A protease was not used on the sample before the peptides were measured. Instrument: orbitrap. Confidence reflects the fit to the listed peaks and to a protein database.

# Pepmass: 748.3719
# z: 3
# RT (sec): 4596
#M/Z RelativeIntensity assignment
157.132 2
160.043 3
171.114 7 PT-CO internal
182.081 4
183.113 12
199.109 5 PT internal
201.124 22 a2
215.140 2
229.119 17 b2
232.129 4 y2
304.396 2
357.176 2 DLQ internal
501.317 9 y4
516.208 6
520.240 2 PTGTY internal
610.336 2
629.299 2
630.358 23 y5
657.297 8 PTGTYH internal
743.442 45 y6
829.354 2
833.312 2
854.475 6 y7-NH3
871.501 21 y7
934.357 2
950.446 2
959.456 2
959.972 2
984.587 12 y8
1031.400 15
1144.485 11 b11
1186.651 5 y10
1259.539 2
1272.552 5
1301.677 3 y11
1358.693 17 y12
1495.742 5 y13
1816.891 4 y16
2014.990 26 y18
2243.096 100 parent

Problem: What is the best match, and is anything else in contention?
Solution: IDPTGTYHGDSDLQLERINV
Confidence: almost certain, 99%
Close rivals: none found

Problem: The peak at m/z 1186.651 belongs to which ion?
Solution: The signal at m/z 1186.651 corresponds to y10, namely the last 10 residues (SDLQLERINV), charge 1+.

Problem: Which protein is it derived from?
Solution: Tubulin beta-4A chain (TUBB4A, P04350), residues 30 to 49; number of other genes with the same peptide: 1.